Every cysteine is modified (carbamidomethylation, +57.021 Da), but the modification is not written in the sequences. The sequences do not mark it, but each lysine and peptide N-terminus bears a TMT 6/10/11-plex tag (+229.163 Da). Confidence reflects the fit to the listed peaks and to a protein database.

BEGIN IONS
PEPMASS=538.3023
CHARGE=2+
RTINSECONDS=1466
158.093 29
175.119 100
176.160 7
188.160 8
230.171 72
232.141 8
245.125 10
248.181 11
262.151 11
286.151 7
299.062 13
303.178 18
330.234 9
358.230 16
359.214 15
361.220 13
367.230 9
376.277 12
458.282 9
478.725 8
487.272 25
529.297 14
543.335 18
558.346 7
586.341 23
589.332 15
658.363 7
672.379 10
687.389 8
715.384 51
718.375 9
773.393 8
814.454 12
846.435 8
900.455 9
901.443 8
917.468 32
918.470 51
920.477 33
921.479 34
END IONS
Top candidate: QEVEVSR
Confidence: 0.99
Competing matches: none
Chemical formula: C42[13C]4H79N12[15N]O16
Monoisotopic mass: 1074.5872 Da
Precursor mass error: +2.6 ppm
Bond coverage: 6 of 6
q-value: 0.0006
Precursor neutral mass: 1074.590 Da
Stretches of unproven order: none
Labelled peaks:
- 158.093: y1-17
- 175.119: y1
- 230.171: cleaved tag
- 245.125: y2-17
- 262.151: y2
- 330.234: a1
- 358.230: b1
- 361.220: y3
- 487.272: b2
- 529.297: prec-18(2+)
- 558.346: a3
- 586.341: b3
- 589.332: y5
- 687.389: a4
- 715.384: b4
- 718.375: y6
- 814.454: b5

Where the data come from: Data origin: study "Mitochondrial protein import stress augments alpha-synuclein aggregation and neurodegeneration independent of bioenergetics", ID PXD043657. Species sampled: Mus musculus. Conditions of this sample: material: spinal cord, Triton X-100 insoluble fraction; extract: 0.5% Triton X-100 insoluble fraction. The proteins had been digested by trypsin. Instrument: Orbitrap Fusion Lumos.